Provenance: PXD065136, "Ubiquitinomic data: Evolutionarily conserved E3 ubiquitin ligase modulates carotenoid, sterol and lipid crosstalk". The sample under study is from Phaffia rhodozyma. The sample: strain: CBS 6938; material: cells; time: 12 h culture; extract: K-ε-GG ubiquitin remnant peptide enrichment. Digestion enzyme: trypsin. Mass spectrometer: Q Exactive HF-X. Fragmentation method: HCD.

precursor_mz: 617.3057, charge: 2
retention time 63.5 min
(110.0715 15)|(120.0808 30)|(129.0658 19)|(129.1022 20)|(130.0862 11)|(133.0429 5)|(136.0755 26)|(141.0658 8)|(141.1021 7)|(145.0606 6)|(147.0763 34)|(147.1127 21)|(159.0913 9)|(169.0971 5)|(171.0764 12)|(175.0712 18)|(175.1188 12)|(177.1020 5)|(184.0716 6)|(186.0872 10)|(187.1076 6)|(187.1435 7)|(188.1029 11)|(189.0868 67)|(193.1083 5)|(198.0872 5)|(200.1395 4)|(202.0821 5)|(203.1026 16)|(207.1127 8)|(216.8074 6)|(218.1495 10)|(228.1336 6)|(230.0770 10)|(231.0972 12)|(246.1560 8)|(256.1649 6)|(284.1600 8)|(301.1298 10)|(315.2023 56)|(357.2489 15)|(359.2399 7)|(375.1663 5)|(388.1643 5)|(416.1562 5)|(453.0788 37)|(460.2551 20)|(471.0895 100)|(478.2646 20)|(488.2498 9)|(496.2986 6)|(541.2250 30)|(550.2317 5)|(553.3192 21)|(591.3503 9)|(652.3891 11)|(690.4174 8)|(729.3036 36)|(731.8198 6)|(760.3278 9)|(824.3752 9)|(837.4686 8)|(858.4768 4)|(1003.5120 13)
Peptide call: TESMDALEPLK
ID confidence: fairly confident, 90%
Elemental formula: C52H88N12O20S | Monoisotopic mass: 1232.5959 Da | Precursor mass error: +0.8 ppm | Cleavages seen: 3 of 10 | Precursor neutral mass: 1232.597 Da
Assignments: 147.11 [y(1)] | 129.10 [y(1)-H2O] | 203.10 [a(2)] | 357.25 [y(3)] | 1003.51 [y(9)] | 231.10 [b(2)] | 130.09 [y(1)-NH3]